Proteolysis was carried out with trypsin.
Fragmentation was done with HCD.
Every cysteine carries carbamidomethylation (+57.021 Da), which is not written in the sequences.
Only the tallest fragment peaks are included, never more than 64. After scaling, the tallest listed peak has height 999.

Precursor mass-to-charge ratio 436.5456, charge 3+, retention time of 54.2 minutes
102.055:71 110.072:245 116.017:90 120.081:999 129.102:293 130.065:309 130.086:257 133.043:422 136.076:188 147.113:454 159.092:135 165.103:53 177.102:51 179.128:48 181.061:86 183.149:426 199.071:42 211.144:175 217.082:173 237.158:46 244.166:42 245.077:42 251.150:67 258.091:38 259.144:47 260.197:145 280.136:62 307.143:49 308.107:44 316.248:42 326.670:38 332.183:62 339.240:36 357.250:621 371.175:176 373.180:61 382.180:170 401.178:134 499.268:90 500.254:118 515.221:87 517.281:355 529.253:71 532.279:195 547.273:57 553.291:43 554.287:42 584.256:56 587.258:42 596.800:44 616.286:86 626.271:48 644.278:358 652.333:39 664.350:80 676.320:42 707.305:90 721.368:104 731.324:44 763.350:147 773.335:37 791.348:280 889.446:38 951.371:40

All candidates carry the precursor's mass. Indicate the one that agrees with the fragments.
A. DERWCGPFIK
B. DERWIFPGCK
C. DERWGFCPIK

C, sequence DERWGFCPIK. Matched ions (b and y): 8 for A, 8 for B and 16 for C.

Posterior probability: 99%
Explained peaks: 102.055 (E immonium), 120.081 (F immonium), 129.102 (y1-H2O), 130.086 (y1-NH3), 133.043 (C(cam) immonium), 147.113 (y1), 159.092 (W immonium), 179.128 (y3++), 183.149 (PI-CO internal), 211.144 (PI internal), 217.082 (a2), 245.077 (b2), 258.091 (CP internal), 259.144 (y4++), 260.197 (y2), 308.107 (FC internal), 339.240 (y3-H2O), 357.250 (y3), 371.175 (CPI internal), 373.180 (a3), 401.178 (b3), 499.268 (y4-H2O), 500.254 (y4-NH3), 517.281 (y4), 529.253 (ERWG internal), 532.279 (y8++), 547.273 (RWGF internal), 587.258 (b4), 596.800 (y9++), 616.286 (a5), 626.271 (b5-H2O), 644.278 (b5), 664.350 (y5), 721.368 (y6), 763.350 (a6), 773.335 (b6-H2O), 791.348 (b6), 951.371 (b7)